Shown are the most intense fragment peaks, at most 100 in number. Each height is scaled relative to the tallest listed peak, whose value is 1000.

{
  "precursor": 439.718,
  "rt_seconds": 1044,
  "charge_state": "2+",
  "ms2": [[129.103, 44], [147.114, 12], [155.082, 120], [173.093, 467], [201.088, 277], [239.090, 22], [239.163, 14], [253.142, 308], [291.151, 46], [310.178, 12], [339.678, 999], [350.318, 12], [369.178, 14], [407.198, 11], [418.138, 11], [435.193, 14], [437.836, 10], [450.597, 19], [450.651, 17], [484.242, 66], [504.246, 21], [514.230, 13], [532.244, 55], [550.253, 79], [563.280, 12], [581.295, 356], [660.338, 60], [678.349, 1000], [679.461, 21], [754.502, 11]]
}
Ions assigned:
y_1 +K: 147.11
y_2 +Y: 310.18
y_4 +SS: 484.24
y_5 +P: 581.30
y_5 2+: 291.15
y_6 +P: 678.35
y_6 2+: 339.68
b_2 +AE: 201.09
y_1-H2O: 129.10
y_5-H2O: 563.28
y_6-H2O: 660.34
a_2: 173.09
int(PPSS): 369.18
int(PSSY): 435.19
int(PPSSY): 532.24
Match: AEPPSSYK
Match confidence: almost certain
Could also be: none close
PTMs: none | Theoretical neutral mass: 877.4181 Da | Share of listed intensity explained: 83% | Protein's organism: Homo sapiens | Order not shown by the fragments: A1-E2

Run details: The specimen is from Homo sapiens. Digestion protease: trypsin. Fragmentation was done with HCD.